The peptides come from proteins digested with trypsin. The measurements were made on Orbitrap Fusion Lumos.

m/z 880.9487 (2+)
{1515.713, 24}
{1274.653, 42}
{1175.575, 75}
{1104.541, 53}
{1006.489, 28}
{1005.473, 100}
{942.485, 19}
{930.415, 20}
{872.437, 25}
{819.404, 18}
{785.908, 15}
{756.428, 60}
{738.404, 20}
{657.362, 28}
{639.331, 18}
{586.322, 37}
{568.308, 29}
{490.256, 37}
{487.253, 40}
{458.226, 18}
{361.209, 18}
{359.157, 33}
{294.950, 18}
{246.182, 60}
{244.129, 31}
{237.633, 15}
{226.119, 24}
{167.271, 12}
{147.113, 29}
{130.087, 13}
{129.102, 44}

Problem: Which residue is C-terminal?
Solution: Lysine (K)

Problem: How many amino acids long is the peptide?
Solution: Residues: 16.

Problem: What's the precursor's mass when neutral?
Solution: In daltons, 1759.883, from (m/z − 1.00728) × 2.

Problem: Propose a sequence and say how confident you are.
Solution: KDDKVAVGELTDEDVK (0.99)

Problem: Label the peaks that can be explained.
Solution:
129.10  y1-H2O
130.09  y1-NH3
147.11  y1
226.12  b2-H2O
244.13  b2
246.18  y2
359.16  b3
361.21  y3
458.23  int DDKV
487.25  b4
490.26  y4
568.31  b5-H2O
586.32  b5
657.36  b6
738.40  b7-H2O
756.43  b7
819.40  y7
872.44  p-NH3²⁺
942.49  b9
1005.47  y9
1104.54  y10
1175.58  y11
1274.65  y12
1515.71  b14

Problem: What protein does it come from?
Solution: DNA replication licensing factor mcm2 (mcm2, P55861), residues 432 to 447; number of other genes with the same peptide: 1.

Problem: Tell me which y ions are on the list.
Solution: y1, y2, y3, y4, y7, y9, y10, y11 and y12.